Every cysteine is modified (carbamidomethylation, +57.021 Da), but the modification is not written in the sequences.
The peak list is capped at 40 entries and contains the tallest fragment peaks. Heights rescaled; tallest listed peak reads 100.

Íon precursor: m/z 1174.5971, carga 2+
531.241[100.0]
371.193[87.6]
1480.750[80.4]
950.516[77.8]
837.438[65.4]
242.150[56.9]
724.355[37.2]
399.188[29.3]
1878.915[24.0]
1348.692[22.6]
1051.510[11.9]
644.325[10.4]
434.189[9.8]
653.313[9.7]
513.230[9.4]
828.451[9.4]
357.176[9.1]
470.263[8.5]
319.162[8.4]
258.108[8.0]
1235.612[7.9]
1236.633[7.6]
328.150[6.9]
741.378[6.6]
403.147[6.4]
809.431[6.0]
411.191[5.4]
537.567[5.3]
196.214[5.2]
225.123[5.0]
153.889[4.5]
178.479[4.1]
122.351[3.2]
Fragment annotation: 225.123: b(2)-NH3, 242.150: b(2), 258.108: internal-QE, 319.162: y(3), 328.150: internal-PTE, 357.176: internal-QEV, 371.193: b(3), 399.188: internal-PTEA, 411.191: internal-PPTD, 434.189: y(4), 470.263: b(4), 513.230: y(5)-H2O, 531.241: y(5), 644.325: y(6), 653.313: internal-PPTDEI, 828.451: y(8), 1480.750: y(14)
Candidate: IQEVPTEAPPTDEIAIIPN[Deamidated]GDK (prob. 0.90)
Modified residues: deamidation on N19 | Molecular formula: C103H166N24O38 | Calculated mass: 2347.1795 Da | Precursor mass error: +0.1 ppm | Share of listed intensity explained: 61% | Backbone bonds with an ion: 9 of 21 | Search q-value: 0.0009 | Source protein: Nuclear valosin-containing protein-like (LOC113495566, A0A7E5VP84) | Residues whose order the peaks leave open: I1-Q2, P5-A8, P9-I14, A15-I16, G20-K22

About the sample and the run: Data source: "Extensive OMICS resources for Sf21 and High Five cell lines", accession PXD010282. Species in the dataset: Spodoptera frugiperda and Trichoplusia ni. Sample details: strain: High Five; material: cells; extract: tryptic peptides, high pH reversed-phase prefractionated; method: MaxQuant Andromeda peak list, HCD FTMS. Digestion protease: trypsin. Peaks come from MaxQuant's processed lists, in which most multiply charged fragments are given as 1+.